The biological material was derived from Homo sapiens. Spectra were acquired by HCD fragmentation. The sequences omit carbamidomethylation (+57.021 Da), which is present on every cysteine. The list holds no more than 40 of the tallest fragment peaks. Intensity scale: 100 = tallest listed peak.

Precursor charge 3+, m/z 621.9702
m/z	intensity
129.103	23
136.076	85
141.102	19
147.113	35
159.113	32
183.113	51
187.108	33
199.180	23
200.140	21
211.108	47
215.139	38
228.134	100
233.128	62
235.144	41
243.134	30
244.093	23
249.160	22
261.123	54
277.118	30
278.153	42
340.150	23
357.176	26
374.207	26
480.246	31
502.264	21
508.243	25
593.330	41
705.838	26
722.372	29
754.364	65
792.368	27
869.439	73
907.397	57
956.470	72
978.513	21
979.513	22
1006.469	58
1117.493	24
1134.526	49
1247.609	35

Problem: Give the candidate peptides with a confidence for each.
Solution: LNEPYLQVDFHTEMK (prob. 99%)

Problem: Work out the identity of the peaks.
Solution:
| m/z | ion |
|---|---|
| 129.10 | y_1-H2O |
| 136.08 | Y immonium |
| 147.11 | y_1 |
| 200.14 | a_2 |
| 211.11 | b_2-NH3 |
| 228.13 | b_2 |
| 244.09 | int(NE) |
| 261.12 | y_2-NH3 |
| 278.15 | y_2 |
| 340.15 | b_3-NH3 |
| 357.18 | b_3 |
| 374.21 | int(PYL) |
| 502.26 | int(PYLQ) |
| 508.24 | y_4 |
| 705.84 | y_11^2+ |
| 754.36 | y_12^2+ |
| 792.37 | y_6 |
| 907.40 | y_7 |
| 1006.47 | y_8 |
| 1117.49 | y_9-NH3 |
| 1134.53 | y_9 |
| 1247.61 | y_10 |

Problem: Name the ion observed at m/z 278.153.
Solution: The m/z 278.153 peak is y_2, meaning the last 2 residues (MK), charge 1+.

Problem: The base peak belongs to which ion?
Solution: m/z: 228.134 | Ion: b_2 | Description: the first 2 residues (LN), charge 1+